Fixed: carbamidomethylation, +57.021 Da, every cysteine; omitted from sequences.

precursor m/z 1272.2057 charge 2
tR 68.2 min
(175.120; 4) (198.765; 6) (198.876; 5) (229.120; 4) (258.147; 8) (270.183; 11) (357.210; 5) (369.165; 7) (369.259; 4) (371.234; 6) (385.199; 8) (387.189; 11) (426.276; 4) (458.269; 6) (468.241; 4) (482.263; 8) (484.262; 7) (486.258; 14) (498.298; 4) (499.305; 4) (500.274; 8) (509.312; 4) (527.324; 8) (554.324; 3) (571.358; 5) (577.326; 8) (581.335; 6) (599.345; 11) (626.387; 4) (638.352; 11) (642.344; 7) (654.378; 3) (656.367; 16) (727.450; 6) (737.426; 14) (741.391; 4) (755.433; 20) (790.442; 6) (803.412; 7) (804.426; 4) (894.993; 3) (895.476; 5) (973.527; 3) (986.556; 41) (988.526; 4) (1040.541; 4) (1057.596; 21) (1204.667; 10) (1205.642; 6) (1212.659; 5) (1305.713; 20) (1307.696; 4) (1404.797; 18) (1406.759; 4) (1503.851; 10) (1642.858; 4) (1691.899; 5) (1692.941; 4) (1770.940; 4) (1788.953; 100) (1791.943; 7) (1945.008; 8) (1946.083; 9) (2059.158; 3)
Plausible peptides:
1) VETGVLK[Formyl]PGMVVTFAPVNVTTEVK - 90%
Mods: formylation on K7 | Elemental formula: C115H191N27O35S | Bonds covered: 14 of 23 | Measured neutral mass: 2542.397 Da
Labelled peaks: 1788.953 y17, 986.556 y9, 1057.596 y10, 755.433 b7, 1305.713 y12, 1404.797 y13, 486.258 b5, 737.426 b7-H2O, 387.189 b4, 599.345 b6, 270.183 int LK[Formyl], 1204.667 y11, 1503.851 y14, 258.147 int TGV, 577.326 y5, 484.262 int PGMVV, 458.269 y4-H2O, 790.442 y7, 581.335 b6-H2O, 371.234 int TGVL, 1691.899 y16, 357.210 y3-H2O, 426.276 int GVLK[Formyl], 468.241 b5-H2O, 229.120 b2, 1040.541 b10, 1770.940 y17-H2O, 894.993 y17++

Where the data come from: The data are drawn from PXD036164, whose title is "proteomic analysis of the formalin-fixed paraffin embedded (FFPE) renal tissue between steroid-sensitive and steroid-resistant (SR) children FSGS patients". In terms of species, the sample is from Homo sapiens. The sample: material: kidney biopsy, formalin-fixed paraffin-embedded; clinical group: focal segmental glomerulosclerosis (children). The digesting enzyme was trypsin. Fragmentation was carried out by HCD, with Q Exactive HF as the instrument.